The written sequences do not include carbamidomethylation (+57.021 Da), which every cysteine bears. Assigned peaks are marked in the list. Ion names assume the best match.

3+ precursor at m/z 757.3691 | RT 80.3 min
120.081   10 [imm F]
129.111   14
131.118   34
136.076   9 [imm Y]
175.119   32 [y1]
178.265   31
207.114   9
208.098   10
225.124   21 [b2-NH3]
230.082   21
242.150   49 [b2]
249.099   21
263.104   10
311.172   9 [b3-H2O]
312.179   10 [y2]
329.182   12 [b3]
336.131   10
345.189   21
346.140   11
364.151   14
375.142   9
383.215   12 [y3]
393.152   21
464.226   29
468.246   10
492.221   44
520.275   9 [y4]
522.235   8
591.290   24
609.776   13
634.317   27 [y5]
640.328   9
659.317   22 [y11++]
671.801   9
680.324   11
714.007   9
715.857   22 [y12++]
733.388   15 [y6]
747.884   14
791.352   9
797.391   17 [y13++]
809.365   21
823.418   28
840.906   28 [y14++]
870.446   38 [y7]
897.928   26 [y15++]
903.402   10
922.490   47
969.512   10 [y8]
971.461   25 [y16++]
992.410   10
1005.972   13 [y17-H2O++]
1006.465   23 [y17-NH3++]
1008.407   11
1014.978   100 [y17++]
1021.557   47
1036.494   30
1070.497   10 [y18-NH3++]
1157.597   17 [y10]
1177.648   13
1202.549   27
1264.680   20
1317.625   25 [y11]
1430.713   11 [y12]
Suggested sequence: LQSFNSYLCSTVHVNHAHR
P(correct): 0.99
Lower-ranked matches: none in contention
Mods: only the fixed ones; Molecular formula: C98H148N32O29S; Calculated mass: 2269.0811 Da; Mass error: +1.9 ppm; Intensity explained: 47%; Species: Rhizobium etli; Residues the ladder does not order: L1-Q2, S10-T11
Another precursor seems to contribute: FDTINLESTETSR, 2+, precursor 756.86. Ions: 263.104 = b2, 364.151 = b3, 680.324 = y6, 809.365 = y7, 1036.494 = y9

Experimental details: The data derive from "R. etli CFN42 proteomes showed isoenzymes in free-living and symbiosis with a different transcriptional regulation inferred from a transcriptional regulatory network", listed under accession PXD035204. The biological material was derived from Rhizobium etli CFN 42. Cleaved with trypsin. Mass spectrometer LTQ, fragmentation HCD.